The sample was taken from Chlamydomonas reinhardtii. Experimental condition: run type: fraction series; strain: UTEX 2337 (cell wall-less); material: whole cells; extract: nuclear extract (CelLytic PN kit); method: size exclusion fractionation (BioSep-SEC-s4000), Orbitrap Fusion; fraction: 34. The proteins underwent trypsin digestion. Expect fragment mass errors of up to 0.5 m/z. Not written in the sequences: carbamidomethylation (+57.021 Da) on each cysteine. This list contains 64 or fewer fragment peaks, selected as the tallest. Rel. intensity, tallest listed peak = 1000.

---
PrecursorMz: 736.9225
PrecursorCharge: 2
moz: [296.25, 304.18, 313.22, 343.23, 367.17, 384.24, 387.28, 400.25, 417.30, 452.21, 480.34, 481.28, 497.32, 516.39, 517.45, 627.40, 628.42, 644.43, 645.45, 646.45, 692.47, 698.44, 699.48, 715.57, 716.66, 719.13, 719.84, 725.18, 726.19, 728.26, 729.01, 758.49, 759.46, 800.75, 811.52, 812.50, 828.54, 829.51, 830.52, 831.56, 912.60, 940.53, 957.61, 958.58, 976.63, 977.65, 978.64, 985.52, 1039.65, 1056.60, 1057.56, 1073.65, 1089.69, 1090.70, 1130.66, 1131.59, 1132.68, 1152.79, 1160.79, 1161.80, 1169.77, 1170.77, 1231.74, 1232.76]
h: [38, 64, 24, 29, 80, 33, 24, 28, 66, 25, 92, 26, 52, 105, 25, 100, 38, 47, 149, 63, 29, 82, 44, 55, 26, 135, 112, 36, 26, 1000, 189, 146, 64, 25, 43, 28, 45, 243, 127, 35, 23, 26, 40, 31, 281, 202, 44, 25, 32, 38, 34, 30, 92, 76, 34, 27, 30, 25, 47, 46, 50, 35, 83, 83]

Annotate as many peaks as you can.
304.18	y(2) +ER
417.30	y(3) +L
516.39	y(4) +V
645.45	y(5) +E
758.49	y(6) +L
829.51	y(7) +A
976.63	y(8) +F
1089.69	y(9) +L
1160.79	y(10) +A
1231.74	y(11) +A
313.22	b(3) +QLA
384.24	b(4) +A
497.32	b(5) +L
644.43	b(6) +F
715.57	b(7) +A
828.54	b(8) +L
957.61	b(9) +E
1056.60	b(10) +V
1169.77	b(11) +L
400.25	y(3)-NH3
296.25	b(3)-NH3
367.17	b(4)-NH3
480.34	b(5)-NH3
698.44	b(7)-NH3
940.53	b(9)-NH3
1039.65	b(10)-NH3
1152.79	b(11)-NH3
627.40	b(6)-NH3 or y(5)-H2O
728.26	parent-H2O++
481.28	b(5)-NH3 iso1
517.45	y(4) iso1
646.45	y(5) iso1
699.48	b(7)-NH3 iso1
716.66	b(7) iso1
759.46	y(6) iso1
830.52	y(7) iso1
977.65	y(8) iso1
1090.70	y(9) iso1
1170.77	b(11) iso1

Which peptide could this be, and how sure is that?
QLAALFALEVLER
Confidence: 0.99

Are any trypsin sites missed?
No site was missed.

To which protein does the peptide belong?
Acyl-coenzyme A oxidase (CHLRE_16g689050v5, A0A2K3CU56), residues 626 to 638.